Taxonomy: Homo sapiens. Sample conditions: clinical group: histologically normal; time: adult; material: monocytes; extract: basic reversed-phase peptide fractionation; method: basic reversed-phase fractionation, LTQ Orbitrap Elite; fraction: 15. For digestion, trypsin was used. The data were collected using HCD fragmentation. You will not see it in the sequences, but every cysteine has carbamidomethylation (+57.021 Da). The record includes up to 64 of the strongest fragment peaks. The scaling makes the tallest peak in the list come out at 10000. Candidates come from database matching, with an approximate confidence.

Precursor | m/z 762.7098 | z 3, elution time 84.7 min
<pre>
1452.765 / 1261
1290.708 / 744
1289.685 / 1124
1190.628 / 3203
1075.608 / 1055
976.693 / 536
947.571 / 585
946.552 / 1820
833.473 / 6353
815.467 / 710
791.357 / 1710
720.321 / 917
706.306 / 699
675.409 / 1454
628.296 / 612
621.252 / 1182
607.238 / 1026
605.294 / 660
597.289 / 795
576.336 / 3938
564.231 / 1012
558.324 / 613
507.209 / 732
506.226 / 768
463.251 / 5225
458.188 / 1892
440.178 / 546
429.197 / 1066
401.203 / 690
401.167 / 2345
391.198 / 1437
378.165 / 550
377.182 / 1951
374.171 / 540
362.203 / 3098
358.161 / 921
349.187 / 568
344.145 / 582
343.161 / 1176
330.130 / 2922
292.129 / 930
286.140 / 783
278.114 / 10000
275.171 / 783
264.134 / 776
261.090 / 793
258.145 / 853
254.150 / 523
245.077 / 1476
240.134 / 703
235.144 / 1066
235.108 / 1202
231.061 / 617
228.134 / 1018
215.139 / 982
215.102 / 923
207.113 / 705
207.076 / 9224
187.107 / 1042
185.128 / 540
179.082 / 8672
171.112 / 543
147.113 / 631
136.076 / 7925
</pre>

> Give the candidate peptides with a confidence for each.
(carb)-YAVDDVQYVDEIASVLTSQK (very strong, 99%)

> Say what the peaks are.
[(147.11, "y1"), (275.17, "y2"), (362.20, "y3"), (463.25, "y4"), (576.34, "y5"), (675.41, "y6"), (833.47, "y8"), (946.55, "y9"), (1075.61, "y10"), (1190.63, "y11"), (1289.69, "y12"), (1452.77, "y13"), (207.08, "b1"), (278.11, "b2"), (377.18, "b3"), (607.24, "b5"), (706.31, "b6"), (258.15, "y2-17"), (558.32, "y5-18"), (815.47, "y8-18"), (179.08, "a1"), (349.19, "a3"), (171.11, "internal AV"), (185.13, "internal IA"), (187.11, "internal SV"), (215.10, "internal VD"), (215.14, "internal LT"), (228.13, "internal VQ"), (231.06, "internal DD"), (245.08, "internal DE"), (264.13, "internal QY-28"), (286.14, "internal AVD"), (292.13, "internal QY"), (330.13, "internal VDD"), (343.16, "internal DVQ"), (344.15, "internal VDE"), (358.16, "internal DEI"), (378.17, "internal YVD"), (391.20, "internal VQY"), (401.17, "internal AVDD"), (401.20, "internal EIAS"), (429.20, "internal VDDV"), (458.19, "internal DDVQ"), (506.23, "internal DVQY"), (507.21, "internal YVDE"), (136.08, "immonium Y")]

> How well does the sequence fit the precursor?
A theoretical m/z of 762.7094 puts the error at +0.5 ppm.

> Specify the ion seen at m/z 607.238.
m/z 607.238 is due to b5, that is, the first 5 residues (YAVDD), charge 1+.

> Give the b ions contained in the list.
b1, b2, b3, b5 and b6.